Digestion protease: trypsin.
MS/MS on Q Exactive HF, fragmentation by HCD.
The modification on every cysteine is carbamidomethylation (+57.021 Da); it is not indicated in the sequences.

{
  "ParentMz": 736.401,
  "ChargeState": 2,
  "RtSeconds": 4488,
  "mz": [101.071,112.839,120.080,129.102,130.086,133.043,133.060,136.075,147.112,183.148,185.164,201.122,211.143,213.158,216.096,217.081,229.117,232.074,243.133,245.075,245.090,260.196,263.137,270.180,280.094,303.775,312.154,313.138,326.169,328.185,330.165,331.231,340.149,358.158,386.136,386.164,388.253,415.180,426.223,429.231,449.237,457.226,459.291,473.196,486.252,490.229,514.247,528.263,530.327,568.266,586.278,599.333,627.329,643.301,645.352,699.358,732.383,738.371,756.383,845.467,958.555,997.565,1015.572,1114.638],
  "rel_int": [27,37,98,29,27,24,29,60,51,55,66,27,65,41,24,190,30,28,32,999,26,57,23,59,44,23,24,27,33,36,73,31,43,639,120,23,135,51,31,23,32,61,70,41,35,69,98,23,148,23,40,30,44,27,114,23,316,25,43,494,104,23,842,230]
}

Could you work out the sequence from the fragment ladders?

Precursor neutral mass is 1470.787 Da (m/z 736.401, charge state 2+).

y ions in order from the C-terminus, measured from water plus a proton (19.018):
y1 147.112: +128.094 = K
y2 260.196: +113.084 = L/I
y3 331.231: +71.035 = A
y4 388.253: +57.022 = G
y5 459.291: +71.038 = A
y6 530.327: +71.036 = A
y7 645.352: +115.025 = D
y8 732.383: +87.031 = S
y9 845.467: +113.084 = L/I
y10 958.555: +113.088 = L/I
y11 1015.572: +57.017 = G
y12 1114.638: +99.066 = V
Remaining mass between the last y ion and MH+: 357.16 = a gap, left open

b series, N-terminal end first, starting from the mass of a proton (1.007):
b2 245.075: +244.068 = a gap (could be D + E, in either order)
b3 358.158: +113.083 = L/I
b4 457.226: +99.068 = V
b5 514.247: +57.021 = G
b6 627.329: +113.082 = L/I

These singly charged ions give only part of the sequence: [gap 244.068]LVGLLSDAAGALK. Mass does not tell L from I, so L stands for either.

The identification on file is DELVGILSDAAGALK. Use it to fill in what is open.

Gap 244.068 -> DE (244.070)
Peptide mass: 1470.793 Da (calculated).

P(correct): 99%
Fragment matches:
ion	m/z
y1-H2O	129.102
y1-NH3	130.086
y1	147.112
int LV-CO	185.164
int LS	201.122
int LV	213.158
a2	217.081
int EL	243.133
b2	245.075
y2	260.196
int LVG	270.180
a3	330.165
y3	331.231
b3-H2O	340.149
b3	358.158
y4	388.253
a4	429.231
b4	457.226
y5	459.291
a5	486.252
b5	514.247
y6	530.327
a6	599.333
b6	627.329
y7	645.352
y8	732.383
y9	845.467
y10	958.555
y11-H2O	997.565
y11	1015.572
y12	1114.638